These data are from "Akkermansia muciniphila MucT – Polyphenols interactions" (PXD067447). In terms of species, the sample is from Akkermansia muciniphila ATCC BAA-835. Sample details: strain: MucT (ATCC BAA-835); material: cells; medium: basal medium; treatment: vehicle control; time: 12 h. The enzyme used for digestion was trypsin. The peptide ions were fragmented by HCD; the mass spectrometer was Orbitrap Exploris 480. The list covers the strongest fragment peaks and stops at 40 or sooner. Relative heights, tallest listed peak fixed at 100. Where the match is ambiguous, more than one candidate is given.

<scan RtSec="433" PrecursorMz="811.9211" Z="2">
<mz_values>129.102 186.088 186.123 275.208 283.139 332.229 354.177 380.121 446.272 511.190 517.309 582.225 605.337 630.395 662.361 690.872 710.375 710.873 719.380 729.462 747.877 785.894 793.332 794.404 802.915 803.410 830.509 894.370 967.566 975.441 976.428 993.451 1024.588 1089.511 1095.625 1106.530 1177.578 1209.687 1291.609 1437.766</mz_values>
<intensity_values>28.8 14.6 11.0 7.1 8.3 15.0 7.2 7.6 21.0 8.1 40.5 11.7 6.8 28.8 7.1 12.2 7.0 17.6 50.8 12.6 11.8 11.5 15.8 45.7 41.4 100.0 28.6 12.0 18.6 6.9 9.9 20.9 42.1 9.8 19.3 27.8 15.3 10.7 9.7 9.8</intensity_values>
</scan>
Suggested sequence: GQGGNNAGHTVIANGKK
Match probability: 0.99
Other contenders: none in contention
Modifications: none | Formula: C66H111N25O23 | Monoisotopic mass: 1621.8285 Da | Precursor error: -0.5 ppm | Share of listed intensity explained: 87% | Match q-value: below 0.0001 | Source protein: Adenylosuccinate synthetase (purA, B2UPQ6) | Residues the ladder does not order: G1-Q2
Ions assigned: y2+ (275.208) | y3+ (332.229) | y4+ (446.272) | y5+ (517.309) | y6+ (630.395) | y7+ (729.462) | y8+ (830.509) | y9+ (967.566) | y10+ (1024.588) | y11+ (1095.625) | y12++ (605.337) | y13++ (662.361) | y14++ (690.872) | y15+ (1437.766) | y15++ (719.380) | b2+ (186.088) | b9+ (793.332) | b10+ (894.370) | b11+ (993.451) | b12+ (1106.530) | b13+ (1177.578) | b14+ (1291.609) | y1-H2O+ (129.102) | y15-H2O++ (710.375) | y15-NH3++ (710.873) | b6-NH3+ (511.190) | b7-NH3+ (582.225) | b11-H2O+ (975.441) | b11-NH3+ (976.428) | b12-NH3+ (1089.511) | p-H2O++ (802.915) | p-NH3++ (803.410) | internal-GK (186.123)